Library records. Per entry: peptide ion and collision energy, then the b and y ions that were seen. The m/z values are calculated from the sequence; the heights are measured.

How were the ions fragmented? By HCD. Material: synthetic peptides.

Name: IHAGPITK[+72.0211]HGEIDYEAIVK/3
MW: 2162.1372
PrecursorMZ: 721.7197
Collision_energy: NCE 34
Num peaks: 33
147.1128 297 y1
246.1812 372 y2
251.1503 999 b2
322.1874 287 b3
359.2653 69 y3
379.2088 76 b4
430.3024 94 y4
476.2616 19 b5
542.7985 18 b10^2
559.3450 34 y5
589.3456 44 b6
607.3198 86 b11^2
637.3248 94 y11^2
663.8619 49 b12^2
721.3754 140 b13^2
722.4083 156 y6
737.3828 21 y12^2
787.9067 40 y13^2
802.9070 83 b14^2
837.4352 99 y7
844.4487 25 y14^2
867.4283 150 b15^2
890.5094 46 b8
892.9751 63 y15^2
902.9468 137 b16^2
921.4858 136 y16^2
950.5193 77 y8
957.0044 278 y17^2
1079.5619 82 y9
1136.5834 300 y10
1273.6423 251 y11
1473.7584 48 y12
1574.8060 34 y13

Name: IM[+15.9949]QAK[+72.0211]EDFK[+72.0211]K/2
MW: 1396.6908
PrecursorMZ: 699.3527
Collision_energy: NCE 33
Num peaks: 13
147.1128 533 y1
261.1267 587 b2
347.2289 689 y2
389.1853 217 b3
460.2224 185 b4
494.2973 341 y3
609.3243 407 y4
642.8107 149 y9^2
738.3668 475 y5
938.4829 654 y6
1009.5201 999 y7
1137.5786 564 y8
1284.6140 121 y9

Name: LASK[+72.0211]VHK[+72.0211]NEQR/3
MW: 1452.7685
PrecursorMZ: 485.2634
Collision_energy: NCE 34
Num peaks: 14
175.1190 268 y1
185.1284 210 b2
303.1775 437 y2
432.2201 68 y3
442.2227 524 y6^2
491.7569 204 y7^2
546.2631 369 y4
591.8149 171 y8^2
635.3309 735 y9^2
670.8495 540 y10^2
746.3792 657 y5
883.4380 999 y6
982.5065 549 y7
1182.6226 29 y8

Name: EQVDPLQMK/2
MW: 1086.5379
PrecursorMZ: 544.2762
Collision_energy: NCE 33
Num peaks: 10
147.1128 416 y1
258.1085 202 b2
278.1533 102 y2
308.6780 87 y5^2
357.1768 47 b3
406.2119 134 y3
519.2960 65 y4
616.3487 999 y5
731.3756 263 y6
830.4440 198 y7

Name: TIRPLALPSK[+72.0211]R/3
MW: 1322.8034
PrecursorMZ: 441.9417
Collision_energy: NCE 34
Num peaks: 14
175.1190 232 y1
215.1390 34 b2
280.1635 270 y4^2
291.1921 12 b5^2
326.7107 24 b6^2
371.2401 124 b3
375.2350 50 y2
462.2671 314 y3
555.3431 18 y9^2
559.3198 999 y4
581.3770 145 b5
652.4141 764 b6
672.4039 26 y5
765.4981 93 b7

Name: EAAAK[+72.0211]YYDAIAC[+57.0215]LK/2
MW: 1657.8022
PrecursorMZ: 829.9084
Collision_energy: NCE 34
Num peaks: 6
147.1128 337 y1
201.0870 743 b2
260.1969 239 y2
272.1241 999 b3
343.1612 323 b4
543.2773 151 b5

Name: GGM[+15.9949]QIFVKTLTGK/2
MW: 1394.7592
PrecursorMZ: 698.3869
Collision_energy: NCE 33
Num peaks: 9
147.1128 347 y1
204.1343 254 y2
305.1819 556 y3
418.2660 338 y4
519.3137 635 y5
647.4086 409 y6
746.4771 305 y7
893.5455 999 y8
1006.6295 206 y9

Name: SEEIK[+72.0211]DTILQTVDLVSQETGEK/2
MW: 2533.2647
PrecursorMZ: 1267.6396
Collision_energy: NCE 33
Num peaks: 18
147.1128 130 y1
217.0819 531 b2
333.1768 260 y3
346.1245 973 b3
434.2245 390 y4
459.2086 352 b4
563.2672 288 y5
659.3246 176 b5
691.3257 126 y6
778.3577 999 y7
875.3993 158 b7
877.4261 288 y8
990.5102 159 y9
1105.5371 345 y10
1204.6056 137 y11
1305.6532 435 y12
1433.7118 149 y13
1546.7959 295 y14

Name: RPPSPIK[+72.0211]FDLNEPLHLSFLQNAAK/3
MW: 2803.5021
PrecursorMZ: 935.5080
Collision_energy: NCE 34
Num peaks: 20
147.1128 951 y1
218.1499 380 y2
289.1870 258 y3
438.2459 323 b4
531.2885 291 y5
555.8007 271 b9^2
564.8116 330 y10^2
644.3726 529 y6
648.3828 355 b6
733.8856 373 b12^2
782.4119 595 b13^2
791.4410 264 y7
878.4730 280 y8
907.4834 426 b15^2
991.5571 547 y9
1110.5942 999 b9
1128.6160 391 y10
1338.7528 710 y12
1466.7638 583 b12
1676.9006 326 b14

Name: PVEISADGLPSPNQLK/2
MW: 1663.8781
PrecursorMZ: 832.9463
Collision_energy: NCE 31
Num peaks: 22
147.1128 359 y1
197.1284 725 b2
260.1969 62 y2
326.1711 999 b3
439.2551 167 b4
526.2871 175 b5
597.3243 48 b6
599.3511 393 y5
712.3512 89 b7
769.3727 131 b8
783.4359 920 y7
882.4567 80 b9
953.5414 309 y9
979.5095 216 b10
1066.5415 55 b11
1068.5684 95 y10
1139.6055 186 y11
1163.5942 81 b12
1226.6376 306 y12
1339.7216 143 y13
1468.7642 121 y14
1567.8326 16 y15

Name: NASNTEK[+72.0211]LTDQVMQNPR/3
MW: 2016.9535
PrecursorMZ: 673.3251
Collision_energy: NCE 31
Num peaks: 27
175.1190 322 y1
186.0873 317 b2
272.1717 510 y2
273.1194 92 b3
386.2146 363 y3
409.1880 86 b7^2
488.2100 53 b5
494.2375 28 y8^2
514.2732 507 y4
516.2538 61 b9^2
544.7613 4 y9^2
573.7673 23 b10^2
601.3033 4 y10^2
617.2526 68 b6
645.3137 999 y5
701.3614 5 y11^2
744.3821 466 y6
752.8510 4 b13^2
817.3687 109 b7
872.4407 146 y7
930.4527 61 b8
987.4677 205 y8
1031.5004 44 b9
1088.5153 141 y9
1146.5273 25 b10
1201.5994 85 y10
1274.5859 27 b11

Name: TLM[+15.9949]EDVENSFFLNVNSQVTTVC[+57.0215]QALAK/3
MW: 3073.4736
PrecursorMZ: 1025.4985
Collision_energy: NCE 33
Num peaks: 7
147.1128 999 y1
215.1390 645 b2
218.1499 632 y2
331.2340 362 y3
362.1744 238 b3
402.2711 234 y4
705.3124 350 b6

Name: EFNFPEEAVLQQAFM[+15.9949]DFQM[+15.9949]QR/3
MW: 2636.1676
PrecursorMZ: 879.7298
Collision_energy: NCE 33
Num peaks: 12
175.1190 999 y1
277.1183 720 b2
391.1612 854 b3
450.2129 319 y3
578.2715 236 y4
725.3399 463 y5
840.3669 590 y6
964.4047 198 b8
987.4023 248 y7
1063.4731 176 b9
1134.4707 317 y8
1205.5078 386 y9

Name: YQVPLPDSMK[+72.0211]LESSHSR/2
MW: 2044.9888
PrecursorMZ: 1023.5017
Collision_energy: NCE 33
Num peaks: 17
175.1190 240 y1
262.1510 48 y2
292.1292 999 b2
391.1976 93 b3
486.2419 45 y4
488.2504 62 b4
573.2739 160 y5
702.3165 136 y6
723.3381 420 y12^2
815.4006 185 y7
828.4065 63 y14^2
1015.5167 149 y8
1146.5571 65 y9
1233.5892 300 y10
1348.6162 147 y11
1445.6689 747 y12
1655.8058 555 y14